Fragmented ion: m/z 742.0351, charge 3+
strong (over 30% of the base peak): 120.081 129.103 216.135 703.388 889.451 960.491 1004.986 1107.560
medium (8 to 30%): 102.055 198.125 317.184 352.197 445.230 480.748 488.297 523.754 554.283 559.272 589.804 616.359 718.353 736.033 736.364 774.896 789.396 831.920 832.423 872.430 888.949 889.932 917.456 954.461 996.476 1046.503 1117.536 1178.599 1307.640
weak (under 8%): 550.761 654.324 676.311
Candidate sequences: {"SKTMNNLQEAFAGESQANRK": "99%"}
Molecular formula: C91H150N30O33S
Backbone bonds with an ion: 13 of 19
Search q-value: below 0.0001
Source protein: Rubrerythrin (C3Y92_09105, A0A4P6HKD0)
Location: 2-21
Order not shown by the fragments: S1-K2, M4-N5, G13-E14, A17-K20
Interpreted peaks: 488.297 is y4 | 616.359 is y5 +Q | 703.388 is y6 +S | 352.197 is y6 2+ | 889.451 is y8 +GE | 445.230 is y8 2+ | 960.491 is y9 +A | 480.748 is y9 2+ | 1107.560 is y10 +F | 554.283 is y10 2+ | 1178.599 is y11 +A | 589.804 is y11 2+ | 1307.640 is y12 +E | 654.324 is y12 2+ | 718.353 is y13 2+ +Q | 774.896 is y14 2+ +L | 831.920 is y15 2+ +N | 954.461 is y17 2+ +MN | 1004.986 is y18 2+ +T | 216.135 is b2 +SK | 317.184 is b3 +T | 676.311 is b6 +MNN | 789.396 is b7 +L | 917.456 is b8 +Q | 1046.503 is b9 +E | 523.754 is b9 2+ | 1117.536 is b10 +A | 559.272 is b10 2+ | 129.103 is y1-H2O | 872.430 is y8-NH3 | 996.476 is y18-NH3 2+ | 198.125 is b2-H2O | 550.761 is b10-NH3 2+ | 736.033 is p-H2O 3+ | 736.364 is p-NH3 3+ | 102.055 is imm E | 120.081 is imm F

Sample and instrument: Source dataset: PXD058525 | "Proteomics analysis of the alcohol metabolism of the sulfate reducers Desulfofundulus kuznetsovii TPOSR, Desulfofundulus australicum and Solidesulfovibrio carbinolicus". Experimental condition: material: cells; genotype: wild type; treatment: electron donor: methanol; dose: 20 mM; medium: sulfate basal medium with cobalt and vitamin B12; time: mid-exponential phase. Cleaved with trypsin. Fragmentation: HCD; instrument: Orbitrap Exploris 480.